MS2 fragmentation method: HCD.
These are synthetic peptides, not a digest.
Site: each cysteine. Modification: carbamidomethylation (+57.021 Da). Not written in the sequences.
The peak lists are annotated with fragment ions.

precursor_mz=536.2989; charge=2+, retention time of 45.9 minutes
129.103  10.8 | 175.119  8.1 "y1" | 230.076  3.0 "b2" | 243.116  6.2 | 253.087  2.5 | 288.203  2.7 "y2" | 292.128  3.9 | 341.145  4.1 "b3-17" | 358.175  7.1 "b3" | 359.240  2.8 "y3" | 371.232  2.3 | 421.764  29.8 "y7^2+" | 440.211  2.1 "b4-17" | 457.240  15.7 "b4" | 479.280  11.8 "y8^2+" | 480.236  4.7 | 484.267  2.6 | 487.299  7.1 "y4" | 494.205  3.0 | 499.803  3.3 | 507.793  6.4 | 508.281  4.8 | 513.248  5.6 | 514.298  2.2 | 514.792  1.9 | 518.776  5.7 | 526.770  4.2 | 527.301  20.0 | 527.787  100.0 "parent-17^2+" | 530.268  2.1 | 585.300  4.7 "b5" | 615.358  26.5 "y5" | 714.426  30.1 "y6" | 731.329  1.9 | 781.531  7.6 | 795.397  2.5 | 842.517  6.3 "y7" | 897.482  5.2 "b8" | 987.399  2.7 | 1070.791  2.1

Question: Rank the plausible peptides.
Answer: NDKVQQALR
Probability correct: 0.99

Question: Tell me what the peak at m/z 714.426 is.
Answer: m/z: 714.426 | Ion: y6 | Description: the last 6 residues (VQQALR), charge 1+

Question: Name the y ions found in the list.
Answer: y1, y2, y3, y4, y5, y6, y7 and y8.

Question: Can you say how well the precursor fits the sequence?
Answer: We calculate m/z 536.2989, so the error is 0.0 ppm.